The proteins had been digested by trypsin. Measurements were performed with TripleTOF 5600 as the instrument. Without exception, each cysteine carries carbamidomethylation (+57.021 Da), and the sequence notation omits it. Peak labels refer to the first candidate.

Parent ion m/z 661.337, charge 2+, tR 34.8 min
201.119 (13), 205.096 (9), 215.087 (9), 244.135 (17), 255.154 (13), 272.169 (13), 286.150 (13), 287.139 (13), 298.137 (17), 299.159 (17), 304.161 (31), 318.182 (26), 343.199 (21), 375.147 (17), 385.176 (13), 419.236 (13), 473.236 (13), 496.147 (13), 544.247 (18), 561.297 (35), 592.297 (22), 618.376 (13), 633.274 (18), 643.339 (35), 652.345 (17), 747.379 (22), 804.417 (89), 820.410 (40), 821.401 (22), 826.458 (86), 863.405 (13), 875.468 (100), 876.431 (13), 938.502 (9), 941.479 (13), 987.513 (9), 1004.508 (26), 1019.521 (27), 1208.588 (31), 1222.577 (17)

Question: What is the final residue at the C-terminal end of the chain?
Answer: It is arginine (R).

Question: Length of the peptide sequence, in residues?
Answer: 12 residues.

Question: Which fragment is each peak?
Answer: 304.161: y2 | 561.297: y4 | 804.417: y7 | 875.468: y8 | 1004.508: y9 | 1208.588: y11 | 318.182: b3 | 286.150: y2-18 | 287.139: y2-17 | 643.339: y5-17 | 205.096: int(GF)

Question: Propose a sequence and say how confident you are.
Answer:
  LGFEAGSVKEER: very strong, 99%